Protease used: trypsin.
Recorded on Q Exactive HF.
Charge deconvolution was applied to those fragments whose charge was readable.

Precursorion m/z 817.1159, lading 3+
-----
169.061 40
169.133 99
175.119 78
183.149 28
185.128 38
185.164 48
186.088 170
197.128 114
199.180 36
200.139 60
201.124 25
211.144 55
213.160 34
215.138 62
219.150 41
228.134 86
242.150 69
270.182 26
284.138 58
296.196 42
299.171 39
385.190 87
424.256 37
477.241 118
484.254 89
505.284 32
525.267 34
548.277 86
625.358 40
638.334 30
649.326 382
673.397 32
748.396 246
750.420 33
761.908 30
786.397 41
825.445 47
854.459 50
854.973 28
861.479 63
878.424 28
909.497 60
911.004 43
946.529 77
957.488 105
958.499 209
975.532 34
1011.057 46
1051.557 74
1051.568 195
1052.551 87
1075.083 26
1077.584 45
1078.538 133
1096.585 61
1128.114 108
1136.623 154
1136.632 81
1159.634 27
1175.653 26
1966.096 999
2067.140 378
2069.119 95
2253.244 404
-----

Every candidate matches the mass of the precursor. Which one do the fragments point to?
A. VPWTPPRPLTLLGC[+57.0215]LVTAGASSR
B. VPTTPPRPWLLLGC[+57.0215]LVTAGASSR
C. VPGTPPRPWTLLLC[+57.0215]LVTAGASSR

Choose A, VPWTPPRPLTLLGC[+57.0215]LVTAGASSR. Series b and y, matched ions: 13 for A, 10 for B and 9 for C.

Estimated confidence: high
Annotation:
y1: 175.119
y5: 477.241
y6: 548.277
y7: 649.326
y8: 748.396
y9: 861.479
y11: 1078.538
y19: 1966.096
y20: 2067.140
y21: 2253.244
y22++: 1175.653
b2: 197.128
b4: 484.254
a2: 169.133
int. PL-CO: 183.149
int. LV-CO: 185.164
int. VT: 201.124
int. PL: 211.144
int. LV: 213.160
int. LT: 215.138
int. PW: 284.138
int. PWT: 385.190